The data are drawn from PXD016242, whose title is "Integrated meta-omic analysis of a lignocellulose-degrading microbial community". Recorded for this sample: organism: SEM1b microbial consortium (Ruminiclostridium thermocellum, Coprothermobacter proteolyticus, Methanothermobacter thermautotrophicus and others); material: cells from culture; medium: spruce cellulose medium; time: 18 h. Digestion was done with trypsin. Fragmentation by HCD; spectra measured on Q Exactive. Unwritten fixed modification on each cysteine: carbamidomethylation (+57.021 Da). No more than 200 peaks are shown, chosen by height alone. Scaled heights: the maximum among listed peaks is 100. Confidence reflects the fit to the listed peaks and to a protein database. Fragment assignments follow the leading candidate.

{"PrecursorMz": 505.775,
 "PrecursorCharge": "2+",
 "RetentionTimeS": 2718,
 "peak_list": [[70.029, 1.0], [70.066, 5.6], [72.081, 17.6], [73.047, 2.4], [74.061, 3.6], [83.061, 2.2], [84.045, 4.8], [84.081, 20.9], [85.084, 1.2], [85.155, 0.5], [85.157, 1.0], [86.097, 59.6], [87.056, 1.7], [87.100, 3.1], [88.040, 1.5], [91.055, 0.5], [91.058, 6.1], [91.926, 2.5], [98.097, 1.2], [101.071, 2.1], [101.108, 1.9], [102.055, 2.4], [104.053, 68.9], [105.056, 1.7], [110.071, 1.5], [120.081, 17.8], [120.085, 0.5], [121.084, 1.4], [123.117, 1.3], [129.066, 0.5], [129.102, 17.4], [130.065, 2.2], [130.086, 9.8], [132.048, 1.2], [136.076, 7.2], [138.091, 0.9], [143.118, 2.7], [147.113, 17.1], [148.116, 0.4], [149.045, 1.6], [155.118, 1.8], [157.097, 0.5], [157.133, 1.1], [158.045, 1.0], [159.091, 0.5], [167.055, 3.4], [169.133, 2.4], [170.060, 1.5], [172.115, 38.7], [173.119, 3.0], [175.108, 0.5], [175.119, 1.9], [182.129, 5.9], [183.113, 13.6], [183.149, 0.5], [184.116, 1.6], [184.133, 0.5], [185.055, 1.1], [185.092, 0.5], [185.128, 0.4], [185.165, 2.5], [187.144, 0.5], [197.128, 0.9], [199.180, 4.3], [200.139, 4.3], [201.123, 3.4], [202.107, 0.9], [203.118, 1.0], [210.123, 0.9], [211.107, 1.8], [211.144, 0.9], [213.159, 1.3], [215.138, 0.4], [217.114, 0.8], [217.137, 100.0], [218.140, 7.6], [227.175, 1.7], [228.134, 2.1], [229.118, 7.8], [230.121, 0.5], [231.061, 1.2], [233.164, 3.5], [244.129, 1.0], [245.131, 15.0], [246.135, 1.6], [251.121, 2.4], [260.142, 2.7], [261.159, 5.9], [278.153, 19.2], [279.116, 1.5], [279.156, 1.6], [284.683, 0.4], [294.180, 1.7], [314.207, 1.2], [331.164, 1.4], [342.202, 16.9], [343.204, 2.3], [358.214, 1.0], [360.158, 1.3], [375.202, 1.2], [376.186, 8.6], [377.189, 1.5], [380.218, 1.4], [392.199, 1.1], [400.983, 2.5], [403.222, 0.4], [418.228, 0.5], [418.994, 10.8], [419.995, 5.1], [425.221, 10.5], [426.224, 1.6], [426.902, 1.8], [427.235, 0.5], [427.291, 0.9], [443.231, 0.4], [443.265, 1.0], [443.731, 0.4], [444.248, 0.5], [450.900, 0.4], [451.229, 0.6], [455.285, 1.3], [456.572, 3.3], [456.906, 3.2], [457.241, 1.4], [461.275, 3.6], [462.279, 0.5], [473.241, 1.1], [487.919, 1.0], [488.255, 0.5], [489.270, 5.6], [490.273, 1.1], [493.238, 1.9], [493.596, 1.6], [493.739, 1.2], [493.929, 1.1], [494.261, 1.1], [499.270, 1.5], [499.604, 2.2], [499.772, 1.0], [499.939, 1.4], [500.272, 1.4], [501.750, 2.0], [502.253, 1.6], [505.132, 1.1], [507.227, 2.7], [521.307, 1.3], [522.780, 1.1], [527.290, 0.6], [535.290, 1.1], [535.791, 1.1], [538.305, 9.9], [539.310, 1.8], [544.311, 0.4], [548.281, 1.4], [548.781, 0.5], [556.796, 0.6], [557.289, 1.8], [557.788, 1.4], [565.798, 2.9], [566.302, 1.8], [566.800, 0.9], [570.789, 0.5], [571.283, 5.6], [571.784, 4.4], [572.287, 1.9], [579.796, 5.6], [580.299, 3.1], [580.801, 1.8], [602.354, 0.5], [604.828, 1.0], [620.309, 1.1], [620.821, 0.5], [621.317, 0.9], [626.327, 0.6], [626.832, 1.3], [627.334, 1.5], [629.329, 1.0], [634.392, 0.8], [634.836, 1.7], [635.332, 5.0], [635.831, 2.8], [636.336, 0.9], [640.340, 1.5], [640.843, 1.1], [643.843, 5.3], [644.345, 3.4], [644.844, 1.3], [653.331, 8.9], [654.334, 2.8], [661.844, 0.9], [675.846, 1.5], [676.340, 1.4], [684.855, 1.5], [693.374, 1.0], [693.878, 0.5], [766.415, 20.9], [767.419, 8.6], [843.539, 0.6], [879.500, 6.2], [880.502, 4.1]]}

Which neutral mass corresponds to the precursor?
1009.535 Da, which is the difference m/z − 1.00728 multiplied by 2.

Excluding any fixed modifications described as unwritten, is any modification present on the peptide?
None.

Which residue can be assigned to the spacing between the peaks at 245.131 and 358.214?
That is a gap of 113.083, so it matches leucine or isoleucine (L/I) (residue mass 113.084).

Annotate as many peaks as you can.
147.113 = y1 +K, 278.153 = y2 +M, 425.221 = y3 +F, 538.305 = y4 +L, 653.331 = y5 +D, 766.415 = y6 +L, 879.500 = y7 +L, 245.131 = b2 +ML, 358.214 = b3 +L, 473.241 = b4 +D, 129.102 = y1-H2O, 130.086 = y1-NH3, 260.142 = y2-H2O, 375.202 = y6-NH3++, 217.137 = a2, 199.180 = internal LL-CO, 201.123 = internal LD-CO, 227.175 = internal LL, 229.118 = internal LD, 233.164 = internal LF-CO, 251.121 = internal FM-CO, 261.159 = internal LF, 279.116 = internal FM, 342.202 = internal LLD, 376.186 = internal DLF, 392.199 = internal LFM, 455.285 = internal LLDL, 489.270 = internal LDLF, 507.227 = internal DLFM, 84.081 = Imm-K-NH3, 86.097 = Imm-L/I, 88.040 = Imm-D, 101.108 = Imm-K, 104.053 = Imm-M, 120.081 = Imm-F, 85.084 = Imm-K-NH3 13C, 87.100 = Imm-L/I 13C, 105.056 = Imm-M 13C, 121.084 = Imm-F 13C, 148.116 = y1 13C, 218.140 = a2 13C, 230.121 = internal LD 13C, 246.135 = b2 13C, 279.156 = y2 13C, 343.204 = internal LLD 13C, 377.189 = internal DLF 13C, 426.224 = y3 13C, 490.273 = internal LDLF 13C, 539.310 = y4 13C, 654.334 = y5 13C, 767.419 = y6 13C, 880.502 = y7 13C

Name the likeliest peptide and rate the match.
MLLDLFMK, probability 99%